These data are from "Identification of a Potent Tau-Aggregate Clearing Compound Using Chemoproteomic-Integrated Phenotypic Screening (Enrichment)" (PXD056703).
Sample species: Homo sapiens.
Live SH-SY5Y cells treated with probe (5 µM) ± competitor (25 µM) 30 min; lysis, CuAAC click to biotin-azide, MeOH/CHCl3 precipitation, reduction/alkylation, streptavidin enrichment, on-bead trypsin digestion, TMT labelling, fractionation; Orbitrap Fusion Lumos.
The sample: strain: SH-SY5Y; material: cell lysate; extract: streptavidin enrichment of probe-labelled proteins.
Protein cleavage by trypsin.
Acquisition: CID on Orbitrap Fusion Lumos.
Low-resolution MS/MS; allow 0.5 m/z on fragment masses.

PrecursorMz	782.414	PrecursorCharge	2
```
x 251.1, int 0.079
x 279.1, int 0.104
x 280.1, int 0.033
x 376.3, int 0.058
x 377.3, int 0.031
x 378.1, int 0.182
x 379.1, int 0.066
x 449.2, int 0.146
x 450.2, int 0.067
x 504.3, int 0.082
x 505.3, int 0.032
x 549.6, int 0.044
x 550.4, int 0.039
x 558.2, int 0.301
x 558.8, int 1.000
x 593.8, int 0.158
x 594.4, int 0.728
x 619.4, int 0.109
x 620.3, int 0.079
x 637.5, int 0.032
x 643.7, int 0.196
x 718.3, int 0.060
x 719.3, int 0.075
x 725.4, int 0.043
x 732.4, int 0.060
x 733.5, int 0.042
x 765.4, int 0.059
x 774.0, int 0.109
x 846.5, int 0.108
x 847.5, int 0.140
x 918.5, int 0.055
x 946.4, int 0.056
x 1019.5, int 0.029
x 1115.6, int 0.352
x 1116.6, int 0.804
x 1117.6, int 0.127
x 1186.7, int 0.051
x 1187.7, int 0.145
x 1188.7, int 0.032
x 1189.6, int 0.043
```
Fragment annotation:
a2: 251.1
b2: 279.1
y1: 376.3
b3: 378.1
b3 M+1: 379.1
b4: 449.2
y2: 504.3
y2 M+1: 505.3
y8++: 558.2
y9++: 593.8
y3: 619.4
y10++: 643.7
b7: 718.3
y4: 732.4
y5: 846.5
y8: 1115.6
y9: 1186.7
Candidate: DYVAPTANLDQK(tmt) (0.99)
Modified residues: a TMT 6/10/11-plex tag on K12 | Chemical formula: C66[13C]4H111N16[15N]O23 | Explained intensity: 36% | Cleavages seen: 8 of 11 | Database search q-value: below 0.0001 | Protein match: Staphylococcal nuclease domain-containing protein 1 (SND1, Q7KZF4)